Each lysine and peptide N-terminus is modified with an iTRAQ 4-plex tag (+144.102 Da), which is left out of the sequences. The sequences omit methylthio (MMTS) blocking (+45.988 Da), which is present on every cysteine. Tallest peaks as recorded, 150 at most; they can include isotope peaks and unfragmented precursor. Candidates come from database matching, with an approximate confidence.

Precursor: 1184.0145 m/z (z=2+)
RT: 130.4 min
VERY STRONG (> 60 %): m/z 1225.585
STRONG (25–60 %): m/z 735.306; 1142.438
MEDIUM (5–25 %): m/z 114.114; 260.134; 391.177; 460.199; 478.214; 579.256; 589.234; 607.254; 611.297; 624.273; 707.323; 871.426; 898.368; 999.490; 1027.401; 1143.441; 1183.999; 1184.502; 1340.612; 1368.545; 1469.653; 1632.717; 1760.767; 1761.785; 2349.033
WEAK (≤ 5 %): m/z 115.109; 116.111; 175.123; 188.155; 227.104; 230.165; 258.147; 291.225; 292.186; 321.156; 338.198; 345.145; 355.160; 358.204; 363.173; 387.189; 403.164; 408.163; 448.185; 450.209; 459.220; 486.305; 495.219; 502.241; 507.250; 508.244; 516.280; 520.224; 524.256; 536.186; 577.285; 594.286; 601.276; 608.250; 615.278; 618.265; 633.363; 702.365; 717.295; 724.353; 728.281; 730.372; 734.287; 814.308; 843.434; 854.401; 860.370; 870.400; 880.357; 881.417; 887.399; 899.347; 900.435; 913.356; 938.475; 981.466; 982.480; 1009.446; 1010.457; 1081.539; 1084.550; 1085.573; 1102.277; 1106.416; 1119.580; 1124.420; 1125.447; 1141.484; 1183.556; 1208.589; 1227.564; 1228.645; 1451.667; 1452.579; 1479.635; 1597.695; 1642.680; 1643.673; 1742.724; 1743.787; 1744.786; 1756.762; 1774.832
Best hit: DMSEQYEDPEQFISWYR
Confidence in the match: 99%
PTMs: only the fixed ones; Matched intensity: 67%; Backbone bonds with an ion: 12 of 16; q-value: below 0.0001; Source protein: Trigger factor (tig, B7J789); Precursor neutral mass: 2366.014 Da; Order not fixed by the main ion series: P9-E10, F12-I13, W15-R17
Peak labels:
| m/z | ion |
|---|---|
| 114.114 | reporter ion |
| 115.109 | reporter ion |
| 116.111 | reporter ion |
| 260.134 | b1 |
| 321.156 | y2-NH3 |
| 355.160 | PEQ internal |
| 363.173 | a2 |
| 391.177 | b2 |
| 450.209 | a3 |
| 460.199 | b3-H2O |
| 478.214 | b3 |
| 524.256 | y3 |
| 579.256 | a4 |
| 589.234 | b4-H2O |
| 607.254 | b4 |
| 611.297 | y4 |
| 717.295 | b5-H2O |
| 735.306 | b5 |
| 854.401 | y6-NH3 |
| 871.426 | y6 |
| 880.357 | b6-H2O |
| 898.368 | b6 |
| 982.480 | y7-NH3 |
| 999.490 | y7 |
| 1027.401 | b7 |
| 1124.420 | b8-H2O |
| 1142.438 | b8 |
| 1143.441 | b8 isotope |
| 1208.589 | y9-NH3 |
| 1225.585 | y9 |
| 1340.612 | y10 |
| 1368.545 | b10 |
| 1451.667 | y11-H2O |
| 1469.653 | y11 |
| 1632.717 | y12 |
| 1743.787 | y13-NH3 |
| 1744.786 | y13-NH3 isotope |
| 1756.762 | b13 |
| 1760.767 | y13 |
| 1761.785 | y13 isotope |

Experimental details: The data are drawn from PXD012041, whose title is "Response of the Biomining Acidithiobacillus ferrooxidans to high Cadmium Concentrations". Sample: Acidithiobacillus ferrooxidans ATCC 53993. The sample was digested using trypsin. Source instrument: TripleTOF 5600.